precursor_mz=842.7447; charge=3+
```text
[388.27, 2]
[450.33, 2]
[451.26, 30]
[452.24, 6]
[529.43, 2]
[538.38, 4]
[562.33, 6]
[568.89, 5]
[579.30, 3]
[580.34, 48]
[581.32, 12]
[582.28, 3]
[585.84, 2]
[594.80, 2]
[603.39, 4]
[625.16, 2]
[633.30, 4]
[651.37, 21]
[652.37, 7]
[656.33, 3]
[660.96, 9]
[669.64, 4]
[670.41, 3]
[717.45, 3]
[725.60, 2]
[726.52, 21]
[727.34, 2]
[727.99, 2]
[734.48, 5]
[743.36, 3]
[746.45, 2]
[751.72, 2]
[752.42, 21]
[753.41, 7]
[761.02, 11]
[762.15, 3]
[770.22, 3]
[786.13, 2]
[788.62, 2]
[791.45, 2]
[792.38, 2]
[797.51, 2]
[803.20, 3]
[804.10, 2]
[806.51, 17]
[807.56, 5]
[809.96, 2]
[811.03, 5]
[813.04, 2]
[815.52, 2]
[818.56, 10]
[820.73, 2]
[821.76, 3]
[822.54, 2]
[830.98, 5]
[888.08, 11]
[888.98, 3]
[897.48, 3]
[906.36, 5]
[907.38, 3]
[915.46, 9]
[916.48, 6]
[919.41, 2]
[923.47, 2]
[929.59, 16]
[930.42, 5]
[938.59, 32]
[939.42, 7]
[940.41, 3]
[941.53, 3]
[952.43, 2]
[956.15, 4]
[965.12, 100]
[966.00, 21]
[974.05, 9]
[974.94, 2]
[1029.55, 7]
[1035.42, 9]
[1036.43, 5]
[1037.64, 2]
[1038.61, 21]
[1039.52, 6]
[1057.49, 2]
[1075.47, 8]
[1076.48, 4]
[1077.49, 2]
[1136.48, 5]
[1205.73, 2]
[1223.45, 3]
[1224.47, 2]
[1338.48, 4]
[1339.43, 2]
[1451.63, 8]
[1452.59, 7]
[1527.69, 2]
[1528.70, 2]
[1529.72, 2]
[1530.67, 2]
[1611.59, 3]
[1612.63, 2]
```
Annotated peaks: y1 (451.26); y1 isotope (452.24); y2-H2O (562.33); y2 (580.34); y2 isotope (581.32); y7(2+) (594.80); y3-H2O (633.30); y3 (651.37); b3 (656.33); b9-H2O(2+) (660.96); b10(2+) (726.52); y4-H2O (734.48); b4 (743.36); y4 (752.42); y4 isotope (753.41); b11(2+) (806.51); y11(2+) (811.03); b12(2+) (888.08); y5-H2O (897.48); b5 (906.36); b5 isotope (907.38); y5 (915.46); y5 isotope (916.48); b13-H2O(2+) (929.59); b13(2+) (938.59); b14-H2O(2+) (965.12); b14(2+) (974.05); b6 (1035.42); b6 isotope (1036.43); b15(2+) (1038.61); y6-H2O (1057.49); y6 (1075.47); y6 isotope (1076.48); b7 (1136.48); b8 (1223.45); b8 isotope (1224.47); b9 (1338.48); b9 isotope (1339.43); b10 (1451.63); b10 isotope (1452.59); b11 (1611.59); b11 isotope (1612.63)
Best candidate: [+304.2071]-STYSYETSDLC[+57.0215]YTAEK[+304.2071]
Confidence: confident
Theoretical neutral mass: 2525.2129 Da | Precursor mass error: -0.2 ppm | Share of listed intensity explained: 71% | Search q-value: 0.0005 | From protein: Microtubule-associated protein 1B (MAP1B, P46821) | Residues: 2055-2070 | Cleavage: one end was not made by the enzyme | Order not shown by the fragments: S1-Y3

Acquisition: Taxon: Homo sapiens. Experimental condition: material: retina (macular punch inferior to fovea); mixed in multiplex: post-mortem interval 12 h and 18 h, 7 donors; fraction: high pH fraction 22% acetonitrile. enzyme=trypsin. Fragmentation: CID; instrument: Orbitrap Eclipse. Fragment tolerance: 0.5 m/z.